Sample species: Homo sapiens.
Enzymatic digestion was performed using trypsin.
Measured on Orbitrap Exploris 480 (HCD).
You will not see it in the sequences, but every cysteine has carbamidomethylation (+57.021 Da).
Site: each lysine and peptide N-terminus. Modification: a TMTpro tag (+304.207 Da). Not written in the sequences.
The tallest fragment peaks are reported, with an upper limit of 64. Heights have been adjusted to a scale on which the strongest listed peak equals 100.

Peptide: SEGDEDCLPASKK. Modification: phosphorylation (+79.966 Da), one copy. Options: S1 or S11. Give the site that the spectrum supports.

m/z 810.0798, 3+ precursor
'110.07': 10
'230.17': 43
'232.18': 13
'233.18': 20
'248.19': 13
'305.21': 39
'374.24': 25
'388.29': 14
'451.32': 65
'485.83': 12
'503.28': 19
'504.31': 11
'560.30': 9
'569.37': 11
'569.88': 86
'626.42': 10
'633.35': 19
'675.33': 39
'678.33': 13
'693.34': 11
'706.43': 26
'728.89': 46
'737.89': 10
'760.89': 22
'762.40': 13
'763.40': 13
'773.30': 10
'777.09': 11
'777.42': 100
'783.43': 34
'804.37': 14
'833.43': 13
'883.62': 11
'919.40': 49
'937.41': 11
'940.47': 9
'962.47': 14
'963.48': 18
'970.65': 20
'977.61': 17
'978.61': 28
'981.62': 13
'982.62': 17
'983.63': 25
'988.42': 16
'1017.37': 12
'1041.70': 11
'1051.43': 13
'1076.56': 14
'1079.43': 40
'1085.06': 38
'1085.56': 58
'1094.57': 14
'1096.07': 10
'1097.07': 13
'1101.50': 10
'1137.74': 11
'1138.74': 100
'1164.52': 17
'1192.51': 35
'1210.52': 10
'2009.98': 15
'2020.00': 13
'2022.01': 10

The peptide is S[Phospho]EGDEDCLPASKK; the site is S1. Compatible with y5++ at 569.88, y7++ at 706.43 and y5+ at 1138.74: S1. Not compatible: S11.

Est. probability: 99%
Marked peaks: 305.21: whole tag | 451.32: y1+ | 485.83: y3++ | 503.28: b2-H3PO4+ | 560.30: b3-H3PO4+ | 569.88: y5++ | 626.42: y6++ | 675.33: b4-H3PO4+ | 706.43: y7++ | 773.30: b4+ | 777.42: p-H3PO4+++ | 804.37: b5-H3PO4+ | 883.62: y2+ | 919.40: b6-H3PO4+ | 940.47: b12-H3PO4++ | 970.65: y3+ | 1017.37: b6+ | 1041.70: y4+ | 1079.43: b7-H3PO4+ | 1138.74: y5+ | 1192.51: b8-H3PO4+